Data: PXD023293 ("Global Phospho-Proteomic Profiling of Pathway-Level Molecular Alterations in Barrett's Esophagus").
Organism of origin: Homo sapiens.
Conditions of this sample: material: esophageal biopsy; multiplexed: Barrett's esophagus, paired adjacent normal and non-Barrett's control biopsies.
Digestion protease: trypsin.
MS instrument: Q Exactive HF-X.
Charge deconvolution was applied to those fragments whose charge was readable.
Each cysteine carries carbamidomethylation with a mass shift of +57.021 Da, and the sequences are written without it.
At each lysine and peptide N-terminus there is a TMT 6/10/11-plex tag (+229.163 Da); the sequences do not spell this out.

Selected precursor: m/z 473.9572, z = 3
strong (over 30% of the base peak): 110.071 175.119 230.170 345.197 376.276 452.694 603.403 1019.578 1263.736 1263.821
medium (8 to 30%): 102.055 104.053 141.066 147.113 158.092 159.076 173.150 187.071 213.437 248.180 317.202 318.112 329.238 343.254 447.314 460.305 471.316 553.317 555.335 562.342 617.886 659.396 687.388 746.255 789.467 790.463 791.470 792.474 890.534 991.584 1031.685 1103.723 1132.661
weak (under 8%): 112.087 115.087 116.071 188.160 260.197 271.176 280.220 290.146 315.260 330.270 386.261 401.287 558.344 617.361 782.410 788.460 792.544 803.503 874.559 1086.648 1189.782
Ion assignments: 102.055 imm. E, 112.087 imm. R-NH3, 158.092 y1-NH3, 175.119 y1, 230.170 cleaved tag, 271.176 y2-NH3, 401.287 y3, 617.361 y5, 803.503 b3, 890.534 b4, 991.584 a5, 1019.578 b5, 1132.661 b6
Best candidate: KSESEILR (90%)
Modifications: only the fixed ones; Calculated mass: 1418.8499 Da; Precursor mass error: -0.1 ppm; Bonds covered: 5 of 7; Source protein: 2-5A-dependent ribonuclease (RNASEL, Q05823); Location: 609-616; Organism: Homo sapiens; Observed mass: 1418.850 Da